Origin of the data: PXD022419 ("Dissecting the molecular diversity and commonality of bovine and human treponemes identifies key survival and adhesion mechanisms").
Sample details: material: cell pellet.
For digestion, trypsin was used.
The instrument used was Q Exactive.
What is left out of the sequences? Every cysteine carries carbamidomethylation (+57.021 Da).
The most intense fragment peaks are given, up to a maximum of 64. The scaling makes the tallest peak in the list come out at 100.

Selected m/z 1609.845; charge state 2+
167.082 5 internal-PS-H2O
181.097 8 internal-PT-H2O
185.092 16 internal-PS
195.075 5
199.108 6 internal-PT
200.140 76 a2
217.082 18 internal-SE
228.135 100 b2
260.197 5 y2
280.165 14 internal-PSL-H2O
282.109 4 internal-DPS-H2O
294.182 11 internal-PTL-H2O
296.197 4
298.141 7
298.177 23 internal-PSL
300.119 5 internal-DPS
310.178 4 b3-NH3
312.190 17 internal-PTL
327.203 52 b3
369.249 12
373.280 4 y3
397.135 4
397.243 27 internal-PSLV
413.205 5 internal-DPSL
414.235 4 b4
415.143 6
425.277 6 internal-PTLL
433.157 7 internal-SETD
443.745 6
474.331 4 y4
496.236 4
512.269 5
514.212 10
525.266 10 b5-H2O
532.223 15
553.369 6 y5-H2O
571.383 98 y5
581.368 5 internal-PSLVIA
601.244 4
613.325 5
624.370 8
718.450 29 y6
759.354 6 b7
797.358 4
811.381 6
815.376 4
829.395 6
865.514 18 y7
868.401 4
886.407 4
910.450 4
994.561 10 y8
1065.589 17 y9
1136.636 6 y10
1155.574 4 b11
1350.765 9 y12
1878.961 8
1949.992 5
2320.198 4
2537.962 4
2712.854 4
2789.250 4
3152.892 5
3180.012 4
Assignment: NIVSETDPSLVIAGEDDITLAAEFFPTLLK
Estimated probability: 99%
Modified residues: none | Intensity explained: 80% | Bond coverage: 15 of 29 | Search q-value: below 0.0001 | Protein match: Lipoprotein (FUT82_07175, A0A0B7GTN9) | Precursor neutral mass: 3217.675 Da